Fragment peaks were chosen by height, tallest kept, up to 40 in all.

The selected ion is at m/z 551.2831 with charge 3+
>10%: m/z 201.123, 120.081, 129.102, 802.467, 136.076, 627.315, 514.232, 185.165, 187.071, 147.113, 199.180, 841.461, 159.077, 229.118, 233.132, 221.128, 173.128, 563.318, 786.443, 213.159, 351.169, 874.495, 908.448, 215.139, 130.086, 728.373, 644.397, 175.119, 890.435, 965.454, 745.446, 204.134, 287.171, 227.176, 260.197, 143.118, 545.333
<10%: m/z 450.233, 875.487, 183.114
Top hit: DLLSHTASTVLYM[+15.9949]GK
Probability correct: 0.90
Competing matches: none
Modifications: oxidation on M13
Chemical formula: C72H118N18O24S
Theoretical neutral mass: 1650.8287 Da
Mass error: -0.7 ppm
Explained intensity: 44%
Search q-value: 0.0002
Neutral mass: 1650.827 Da
Order not fixed by the main ion series: D1-L2, L3-V10
What each peak is:
a2 201.123
y1-H2O 129.102
imm Y 136.076
y5 627.315
y4 514.232
y1 147.113
b2 229.118
y5-CH4SO 563.318
y3 351.169
b9-H2O 908.448
y1-NH3 130.086
y2 204.134
y3-CH4SO 287.171
y4-CH4SO 450.233

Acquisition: Sample details: organism: Metallosphaera javensis and Candidatus Micrarchaeota ARM-1; material: whole cells; treatment: co-culture with symbiont ARM-1. Proteins were cut into peptides with trypsin. Note that the data were acquired on Orbitrap Exploris 480 with HCD fragmentation.